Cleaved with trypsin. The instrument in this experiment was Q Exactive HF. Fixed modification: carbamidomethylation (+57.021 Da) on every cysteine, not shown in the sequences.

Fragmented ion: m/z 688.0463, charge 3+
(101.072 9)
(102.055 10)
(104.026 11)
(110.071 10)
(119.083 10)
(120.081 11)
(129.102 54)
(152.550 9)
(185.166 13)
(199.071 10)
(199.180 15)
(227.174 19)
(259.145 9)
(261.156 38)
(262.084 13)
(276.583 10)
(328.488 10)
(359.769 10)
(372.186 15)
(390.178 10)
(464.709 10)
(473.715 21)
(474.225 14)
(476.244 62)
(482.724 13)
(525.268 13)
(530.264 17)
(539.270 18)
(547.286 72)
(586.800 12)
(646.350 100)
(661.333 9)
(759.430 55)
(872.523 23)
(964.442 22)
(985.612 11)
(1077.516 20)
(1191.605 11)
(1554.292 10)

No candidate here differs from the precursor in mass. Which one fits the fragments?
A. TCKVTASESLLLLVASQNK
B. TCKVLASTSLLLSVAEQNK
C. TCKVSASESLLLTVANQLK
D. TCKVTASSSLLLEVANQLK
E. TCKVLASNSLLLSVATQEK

Candidate A, TCKVTASESLLLLVASQNK. A count of matched b and y ions gives 14 for A, 3 for B, 2 for C, 3 for D and 2 for E.

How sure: 0.99
Marked peaks:
mz,ion
101.072,Q immonium
102.055,E immonium
129.102,y1-H2O
199.180,int(LL-CO)
227.174,int(LL)
261.156,y2
262.084,b2
372.186,y3-NH3
390.178,b3
473.715,b9-H2O(2+)
476.244,y4
482.724,b9(2+)
530.264,y5-NH3
539.270,b10(2+)
547.286,y5
586.800,b11-H2O(2+)
646.350,y6
661.333,b6
759.430,y7
872.523,y8
964.442,b9
985.612,y9
1077.516,b10